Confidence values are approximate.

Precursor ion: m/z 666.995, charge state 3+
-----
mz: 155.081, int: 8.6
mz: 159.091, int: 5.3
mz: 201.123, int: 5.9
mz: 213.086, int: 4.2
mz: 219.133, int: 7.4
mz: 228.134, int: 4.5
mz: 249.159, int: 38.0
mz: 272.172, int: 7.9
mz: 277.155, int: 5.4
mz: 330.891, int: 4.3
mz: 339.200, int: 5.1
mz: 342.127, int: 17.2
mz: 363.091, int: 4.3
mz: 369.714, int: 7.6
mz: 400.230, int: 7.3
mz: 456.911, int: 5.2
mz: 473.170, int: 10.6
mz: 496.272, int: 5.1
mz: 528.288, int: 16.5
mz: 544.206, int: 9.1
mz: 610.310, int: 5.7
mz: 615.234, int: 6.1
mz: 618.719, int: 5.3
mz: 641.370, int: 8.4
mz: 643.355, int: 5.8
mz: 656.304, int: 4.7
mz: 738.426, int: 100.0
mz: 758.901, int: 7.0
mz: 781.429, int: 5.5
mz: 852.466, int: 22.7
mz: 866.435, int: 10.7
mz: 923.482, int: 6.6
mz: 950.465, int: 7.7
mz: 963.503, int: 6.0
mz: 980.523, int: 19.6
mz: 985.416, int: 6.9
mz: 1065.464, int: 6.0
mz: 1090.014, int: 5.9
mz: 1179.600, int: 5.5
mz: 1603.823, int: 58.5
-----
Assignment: YIPDEMAAQQNPLQQPR
Confidence: very strong
Alternative assignments: none
Share of listed intensity explained: 59% | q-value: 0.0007 | Protein's organism: Homo sapiens | Observed mass: 1997.963 Da | Order not fixed by the main ion series: Y1-I2, P3-Q9, P16-R17
Annotated peaks: 213.086 -> internal PD | 249.159 -> a2 | 272.172 -> y2 | 277.155 -> b2 | 339.200 -> internal PLQ | 342.127 -> internal PDE | 369.714 -> y6++ | 400.230 -> y3 | 473.170 -> internal PDEM | 528.288 -> y4 | 544.206 -> internal PDEMA | 641.370 -> y5 | 738.426 -> y6 | 852.466 -> y7 | 963.503 -> y8-NH3 | 980.523 -> y8

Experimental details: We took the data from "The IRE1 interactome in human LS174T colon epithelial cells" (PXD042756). The sample under study is from Homo sapiens. Sample details: strain: LS174T; material: colon epithelial cell line. The proteins underwent trypsin digestion. The instrument used was Q Exactive. Where isotope peaks gave a fragment's charge, it was converted to its singly charged m/z.